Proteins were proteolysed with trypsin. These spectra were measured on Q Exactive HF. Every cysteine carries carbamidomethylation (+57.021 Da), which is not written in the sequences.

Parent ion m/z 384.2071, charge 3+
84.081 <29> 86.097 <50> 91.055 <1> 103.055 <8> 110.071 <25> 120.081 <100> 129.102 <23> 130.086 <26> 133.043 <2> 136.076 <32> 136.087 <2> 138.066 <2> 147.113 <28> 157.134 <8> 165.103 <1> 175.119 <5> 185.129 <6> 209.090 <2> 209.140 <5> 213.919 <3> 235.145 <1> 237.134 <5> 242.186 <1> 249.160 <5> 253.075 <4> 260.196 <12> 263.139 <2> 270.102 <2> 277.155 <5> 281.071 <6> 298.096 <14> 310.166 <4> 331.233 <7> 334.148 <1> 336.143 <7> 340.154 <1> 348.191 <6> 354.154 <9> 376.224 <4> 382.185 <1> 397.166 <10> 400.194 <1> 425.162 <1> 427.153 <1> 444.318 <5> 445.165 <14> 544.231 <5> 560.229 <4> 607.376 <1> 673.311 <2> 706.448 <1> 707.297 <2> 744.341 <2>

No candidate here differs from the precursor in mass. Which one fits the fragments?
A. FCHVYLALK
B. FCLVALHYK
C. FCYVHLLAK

The peptide is FCHVYLALK (A). For the b and y ions, the match counts are 10 for A, 1 for B and 5 for C.

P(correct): 99%
Fragment matches: 84.08 is immonium K-NH3, 86.10 is immonium L/I, 110.07 is immonium H, 120.08 is immonium F, 129.10 is y1-H2O, 130.09 is y1-NH3, 133.04 is immonium C(cam), 136.08 is immonium Y, 147.11 is y1, 157.13 is LA-CO internal, 185.13 is LA internal, 209.14 is HV-CO internal, 235.15 is VY-CO internal, 237.13 is HV internal, 242.19 is y2-H2O, 249.16 is YL-CO internal, 260.20 is y2, 263.14 is VY internal, 270.10 is CH-CO internal, 277.16 is YL internal, 298.10 is CH internal, 331.23 is y3, 348.19 is YLA internal, 354.15 is b5++, 376.22 is VYL internal, 397.17 is CHV internal, 400.19 is HVY internal, 427.15 is b3-H2O, 444.32 is y4, 445.17 is b3, 544.23 is b4, 560.23 is CHVY internal, 607.38 is y5, 706.45 is y6, 707.30 is b5